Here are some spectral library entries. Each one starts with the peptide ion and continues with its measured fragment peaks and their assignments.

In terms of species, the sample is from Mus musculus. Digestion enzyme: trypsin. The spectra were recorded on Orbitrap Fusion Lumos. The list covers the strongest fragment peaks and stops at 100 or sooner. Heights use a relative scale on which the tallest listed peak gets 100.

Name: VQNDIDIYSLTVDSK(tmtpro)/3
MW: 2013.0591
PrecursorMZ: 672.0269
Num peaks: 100
110.071 38
117.102 8
120.081 21
136.075 52 immonium Y
155.081 5
155.118 4
159.091 5
173.128 26
175.119 18
183.112 5
183.149 5
187.108 4
194.081 5
197.128 9
201.123 17
211.107 8 b2-NH3
213.087 4
215.139 4
226.082 4
226.118 12
228.134 24 b2
229.118 8
230.077 11
230.170 35
233.092 6
243.109 4
251.102 6
251.150 5
284.160 12
304.162 23
305.214 31 cleaved tag
316.150 4 internal TVD
323.225 24
341.109 6
343.161 10 internal NDI
344.145 8 internal DID
346.176 6
358.135 10 internal QND
362.236 6
388.288 21
390.303 5
404.281 8
406.262 16
418.298 19
426.198 8
447.223 6
450.317 6
451.320 100 y1
454.193 6
457.204 12 b4
458.188 22 internal NDID
471.219 4 internal QNDI
475.319 8
508.341 13
522.266 4
531.382 12
538.352 67 y2
542.293 5 a5
548.372 5
553.803 5
564.403 7
566.347 32
569.219 11
570.287 5 b5
586.246 9
602.419 35
622.352 6
623.314 11
635.368 16 y3-H2O
636.400 8
653.378 98 y3
685.314 22 b6
699.331 5
701.487 21
705.373 8
717.339 4
723.433 5
728.427 4
751.342 6
752.447 31 y4
753.377 4
772.524 4
781.372 9 b7-NH3
798.397 10 b7
820.451 27
853.493 17 y5
884.449 13
906.445 22
930.484 5
933.536 14
948.568 4 y6-H2O
997.534 11
1058.488 8
1134.592 7
1163.634 4
1361.642 19
1448.738 9
1561.817 5
1573.724 5
1670.773 11
Match probability: 0.99

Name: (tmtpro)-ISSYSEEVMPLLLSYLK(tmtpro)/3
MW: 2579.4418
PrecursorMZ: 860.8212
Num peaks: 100
110.071 5
120.080 28
136.075 31 immonium Y
145.060 5
159.091 10
169.097 4
169.133 5
173.149 4
175.119 12
181.589 4
183.113 6 internal LS-H2O
183.149 21 internal PL-CO
197.128 7
199.071 4 internal SE-H2O
201.123 9 internal LS
211.144 26 internal PL
213.087 5
217.081 8 internal SE
228.134 6
229.118 6 internal EV
230.170 27
232.176 5
242.149 5
259.092 6 internal EE
305.214 41 cleaved tag
312.155 7
323.225 6
324.228 14 internal PLL
342.184 6 internal MPL
346.123 6 internal SEE
364.187 5 internal LSY
376.251 9
388.287 15
390.303 5 a1
404.282 12
409.240 5
412.728 5
413.227 5
418.298 33 b1
437.238 6
450.317 9
451.319 100 y1
472.255 5
472.756 6
489.335 13
505.329 5 b2
519.310 29
531.383 7
548.372 49
564.403 51 y2
572.371 5
574.352 5 b3-H2O
580.360 4
590.346 7
590.383 16
592.362 16 b3
600.307 8
620.357 5
635.347 5
644.467 6
658.411 5
661.457 5
662.416 7
663.474 7
678.384 7
704.389 11
705.389 18
709.382 6
720.423 5
727.468 15 y3
748.419 14
755.424 22 b4
769.443 5
774.466 8
780.421 11
814.499 25 y4
824.445 13 b5-H2O
831.316 5
842.457 21 b5
888.512 5
927.585 11 y5
937.501 4
940.939 7
944.604 4
953.488 13 b6-H2O
955.505 38
960.509 10
962.512 6
971.499 25 b6
991.459 7
1027.469 6
1034.002 4
1072.548 13 a7
1100.542 85 b7
1112.031 17
1199.610 38 b8
1251.807 4
1271.538 5
1330.651 35 b9
1524.784 5
Match probability: 0.99

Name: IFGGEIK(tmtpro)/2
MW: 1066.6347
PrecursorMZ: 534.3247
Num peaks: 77
110.071 1
115.050 5 internal GG
120.081 56 immonium F
136.075 2
159.076 1 internal GE-CO
173.149 2
175.119 2
177.102 3 internal FG-CO
187.071 6 internal GE
197.128 4
205.097 10 internal FG
215.139 2 internal EI-CO
216.098 2
222.157 1
230.170 13
232.177 1
233.165 54 a2
243.134 2 internal EI
244.092 14 internal GGE
246.156 2
248.193 1
261.160 12 b2
262.118 12 internal FGG
300.155 2 internal GEI
301.227 1
305.214 8 cleaved tag
311.171 2
317.186 2
318.181 4 b3
328.129 3
329.181 3
346.139 2
357.177 4 internal GGEI
363.166 7
373.150 2
375.202 1 b4
376.288 3
388.288 4
391.161 13 internal FGGE
403.280 2
404.283 6
450.317 3
451.320 100 y1
458.238 1
459.224 2
461.304 2
476.250 6 a5
503.283 1
504.245 1 b5
504.328 1
505.330 3
563.401 2
564.404 47 y2
578.325 2
618.414 2
636.425 1
664.449 3
665.451 5
675.435 3 y3-H2O
693.446 8 y3
732.456 1 y4-H2O
750.467 13 y4
764.519 2
789.478 3 y5-H2O
807.488 54 y5
838.562 1
839.562 1
907.592 1
908.591 3
909.593 3
910.598 5
911.492 1
911.601 7
912.496 5
912.604 21
954.556 5 y6
1067.723 14
Match probability: 0.99